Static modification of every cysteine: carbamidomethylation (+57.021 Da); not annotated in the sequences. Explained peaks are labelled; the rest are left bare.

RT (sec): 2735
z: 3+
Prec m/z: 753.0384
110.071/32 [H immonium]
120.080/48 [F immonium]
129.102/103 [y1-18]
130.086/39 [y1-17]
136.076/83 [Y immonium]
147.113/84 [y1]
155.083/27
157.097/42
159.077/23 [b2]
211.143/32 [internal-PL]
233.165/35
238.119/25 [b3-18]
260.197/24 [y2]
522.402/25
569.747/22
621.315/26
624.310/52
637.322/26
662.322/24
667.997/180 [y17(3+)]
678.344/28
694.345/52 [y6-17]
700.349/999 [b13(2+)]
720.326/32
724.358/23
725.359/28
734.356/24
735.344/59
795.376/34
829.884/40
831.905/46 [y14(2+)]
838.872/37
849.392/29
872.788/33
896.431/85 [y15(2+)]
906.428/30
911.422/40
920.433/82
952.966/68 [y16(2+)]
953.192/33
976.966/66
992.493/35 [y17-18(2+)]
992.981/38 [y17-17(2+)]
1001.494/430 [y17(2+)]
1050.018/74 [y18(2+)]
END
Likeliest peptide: ASPPLEGSRFHYGFNSSYLK (prob. 90%)
Modified residues: none | Precursor error: -1.3 ppm | Explained intensity: 74% | Bond coverage: 8 of 19 | Protein match: Epoxide hydrolase 1 (Ephx1, Q9D379) | Protein positions: 72-91 | Precursor neutral mass: 2256.093 Da | Order taken from the database: A1-S2, G7-G13, F14-Y18

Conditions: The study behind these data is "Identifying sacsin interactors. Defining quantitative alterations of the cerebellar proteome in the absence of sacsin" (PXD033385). Species listed for the study: Homo sapiens and Mus musculus. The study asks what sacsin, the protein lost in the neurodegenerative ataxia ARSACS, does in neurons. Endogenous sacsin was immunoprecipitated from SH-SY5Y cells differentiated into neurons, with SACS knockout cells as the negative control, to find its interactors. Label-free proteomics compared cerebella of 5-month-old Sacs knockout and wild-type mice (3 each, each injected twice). Sample conditions: strain: C57BL/6; material: cerebellum; genotype: Sacs knockout; extract: whole tissue lysate (8 M urea); method: Orbitrap Exploris 480. Proteolytic enzyme: trypsin. The experiment used HCD for fragmentation.